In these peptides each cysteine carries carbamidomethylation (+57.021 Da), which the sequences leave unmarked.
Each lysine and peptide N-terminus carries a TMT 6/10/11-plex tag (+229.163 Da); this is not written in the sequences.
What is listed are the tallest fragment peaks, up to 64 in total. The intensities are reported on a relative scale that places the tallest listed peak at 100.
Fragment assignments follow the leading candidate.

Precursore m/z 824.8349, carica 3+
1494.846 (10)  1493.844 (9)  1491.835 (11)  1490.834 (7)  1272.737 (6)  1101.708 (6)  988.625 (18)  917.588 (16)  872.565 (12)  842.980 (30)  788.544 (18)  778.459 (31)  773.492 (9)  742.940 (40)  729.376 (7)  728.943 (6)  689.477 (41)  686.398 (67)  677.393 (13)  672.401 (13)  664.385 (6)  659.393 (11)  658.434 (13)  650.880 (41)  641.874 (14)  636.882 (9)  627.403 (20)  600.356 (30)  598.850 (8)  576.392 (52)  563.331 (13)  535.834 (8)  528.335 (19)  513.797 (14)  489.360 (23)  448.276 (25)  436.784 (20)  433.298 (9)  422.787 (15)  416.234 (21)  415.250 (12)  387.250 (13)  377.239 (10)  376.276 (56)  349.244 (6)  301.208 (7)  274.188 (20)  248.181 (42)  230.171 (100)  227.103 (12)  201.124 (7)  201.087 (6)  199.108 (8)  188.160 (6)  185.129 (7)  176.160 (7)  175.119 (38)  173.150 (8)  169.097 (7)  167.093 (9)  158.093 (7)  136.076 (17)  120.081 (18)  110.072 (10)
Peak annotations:
185.129 internal AL
199.108 internal PT
201.087 internal AE
201.124 internal LS
230.171 tag ion
301.208 b_1+
376.276 y_1+
387.250 b_3++
416.234 b_2+
436.784 b_4++
489.360 y_2+
535.834 b_6++
576.392 y_3+
600.356 b_7++
641.874 b_8-H2O++
650.880 b_8++
677.393 b_9-H2O++
686.398 b_9++
689.477 y_4+
742.940 b_10++
773.492 b_3+
778.459 b_11++
788.544 y_5+
842.980 b_12++
872.565 b_4+
917.588 y_6+
988.625 y_7+
1101.708 y_8+
Proposed peptide: ADKVPTETALAEVLSLK
Reliability: 0.99
Other candidates: none in contention
PTMs: only the fixed ones
Cleavages seen: 15 of 16
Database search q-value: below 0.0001
Protein: DUF4062 domain-containing protein (Synpcc7942_0873, Q31PW6)
Location: 165-181
Taxon: Synechococcus elongatus
Order not fixed by the main ion series: P5-T6

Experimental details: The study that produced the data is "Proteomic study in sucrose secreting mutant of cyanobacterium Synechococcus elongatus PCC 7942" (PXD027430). The sample comes from Synechococcus elongatus PCC 7942 = FACHB-805. Cleavage enzyme: trypsin. Mass spectrometer: Q Exactive HF.